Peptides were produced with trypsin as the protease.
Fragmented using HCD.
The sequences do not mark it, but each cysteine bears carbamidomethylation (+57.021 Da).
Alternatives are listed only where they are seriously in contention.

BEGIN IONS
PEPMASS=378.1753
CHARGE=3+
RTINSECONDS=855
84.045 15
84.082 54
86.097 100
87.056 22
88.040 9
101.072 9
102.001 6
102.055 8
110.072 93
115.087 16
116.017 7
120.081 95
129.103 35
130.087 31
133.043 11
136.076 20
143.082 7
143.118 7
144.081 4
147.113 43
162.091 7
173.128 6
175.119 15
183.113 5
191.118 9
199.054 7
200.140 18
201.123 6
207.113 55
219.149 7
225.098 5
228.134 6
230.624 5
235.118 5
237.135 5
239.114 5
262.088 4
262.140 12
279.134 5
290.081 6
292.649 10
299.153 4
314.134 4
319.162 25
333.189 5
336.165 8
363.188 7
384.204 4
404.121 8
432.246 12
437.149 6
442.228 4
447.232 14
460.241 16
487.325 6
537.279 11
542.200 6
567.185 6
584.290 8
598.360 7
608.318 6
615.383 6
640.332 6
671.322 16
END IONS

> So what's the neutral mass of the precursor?
1131.504 Da, calculated as (m/z − 1.00728) × 3.

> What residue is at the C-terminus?
Lysine, symbol K.

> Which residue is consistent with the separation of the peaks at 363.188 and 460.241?
Gap 97.053: proline (P), residue mass 97.053.

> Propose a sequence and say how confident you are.
  CEFVHPTDK (0.99)

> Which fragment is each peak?
84.045 is Imm-E-H2O; 84.082 is Imm-K-NH3; 88.040 is Imm-D; 102.055 is Imm-E; 110.072 is Imm-H; 120.081 is Imm-F; 129.103 is y1-H2O; 130.087 is y1-NH3; 133.043 is a1; 147.113 is y1; 230.624 is y4++; 262.088 is a2; 262.140 is y2; 290.081 is b2; 299.153 is y5++; 314.134 is internal PTD; 336.165 is internal HPT; 363.188 is y3; 384.204 is internal FVH; 437.149 is b3; 442.228 is y4-H2O; 460.241 is y4

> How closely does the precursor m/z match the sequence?
The m/z calculates to 378.1746, so the error is +1.9 ppm.

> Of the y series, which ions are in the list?
y1, y2, y3, y4 and y5.

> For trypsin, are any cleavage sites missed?
No missed sites.

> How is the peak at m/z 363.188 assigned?
The peak at m/z 363.188 belongs to y3, i.e. the last 3 residues (TDK), charge 1+.